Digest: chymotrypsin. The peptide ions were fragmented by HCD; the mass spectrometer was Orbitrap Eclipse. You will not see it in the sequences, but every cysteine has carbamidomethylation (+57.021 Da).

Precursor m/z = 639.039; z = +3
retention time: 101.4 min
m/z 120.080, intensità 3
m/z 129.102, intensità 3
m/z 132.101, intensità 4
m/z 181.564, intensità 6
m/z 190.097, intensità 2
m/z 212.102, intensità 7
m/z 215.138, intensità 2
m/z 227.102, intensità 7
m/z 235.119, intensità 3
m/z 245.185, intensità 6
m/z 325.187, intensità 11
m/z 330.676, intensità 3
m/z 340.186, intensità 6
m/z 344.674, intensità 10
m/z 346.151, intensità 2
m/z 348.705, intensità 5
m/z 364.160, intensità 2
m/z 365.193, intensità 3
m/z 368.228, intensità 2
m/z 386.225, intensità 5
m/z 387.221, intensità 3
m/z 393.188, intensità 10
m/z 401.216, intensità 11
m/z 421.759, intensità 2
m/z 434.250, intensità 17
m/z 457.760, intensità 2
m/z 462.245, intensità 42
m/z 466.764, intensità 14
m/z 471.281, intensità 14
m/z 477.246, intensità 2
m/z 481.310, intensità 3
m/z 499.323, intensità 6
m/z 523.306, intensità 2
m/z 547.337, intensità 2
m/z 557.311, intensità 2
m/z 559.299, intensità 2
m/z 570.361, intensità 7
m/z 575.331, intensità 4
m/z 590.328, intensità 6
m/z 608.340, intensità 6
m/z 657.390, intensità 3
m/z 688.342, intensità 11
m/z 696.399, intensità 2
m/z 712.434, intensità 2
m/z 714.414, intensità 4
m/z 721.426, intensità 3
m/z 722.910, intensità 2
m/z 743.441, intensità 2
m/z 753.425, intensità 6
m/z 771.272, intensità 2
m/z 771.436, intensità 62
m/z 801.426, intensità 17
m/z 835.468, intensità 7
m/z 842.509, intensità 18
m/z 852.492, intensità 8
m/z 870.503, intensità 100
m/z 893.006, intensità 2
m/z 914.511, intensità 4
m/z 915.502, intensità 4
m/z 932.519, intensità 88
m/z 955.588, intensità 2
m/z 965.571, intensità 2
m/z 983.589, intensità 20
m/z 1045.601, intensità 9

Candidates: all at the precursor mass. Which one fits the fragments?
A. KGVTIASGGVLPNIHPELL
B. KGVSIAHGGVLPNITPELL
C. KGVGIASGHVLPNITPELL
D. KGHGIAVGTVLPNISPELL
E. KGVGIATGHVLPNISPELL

A, KGVTIASGGVLPNIHPELL. Matching b and y ions: 19 for A, 5 for B, 5 for C, 5 for D and 5 for E.

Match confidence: near certain
Ion assignments: 132.10 is y1, 212.10 is int PN, 215.14 is int TI, 227.10 is int PE, 235.12 is int HP, 245.19 is y2, 325.19 is int LPN, 340.19 is int PEL, 346.15 is int HPE-H2O, 348.71 is b8-H2O 2+, 364.16 is int HPE, 365.19 is int NIH, 368.23 is b4-H2O, 386.23 is b9 2+, 457.76 is y8-H2O 2+, 462.25 is int PNIH, 466.76 is y8 2+, 471.28 is y4, 477.25 is int IHPE, 481.31 is b5-H2O, 499.32 is b5, 523.31 is y9 2+, 559.30 is int PNIHP, 570.36 is b6, 590.33 is y5-H2O, 608.34 is y5, 657.39 is b7, 688.34 is int PNIHPE, 696.40 is b8-H2O, 714.41 is b8, 721.43 is y6, 722.91 is b15 2+, 743.44 is a9, 753.43 is b9-H2O, 771.44 is b9, 835.47 is y7, 842.51 is a10, 852.49 is b10-H2O, 870.50 is b10, 914.51 is y8-H2O, 915.50 is y8-NH3, 932.52 is y8, 955.59 is a11, 965.57 is b11-H2O, 983.59 is b11, 1045.60 is y9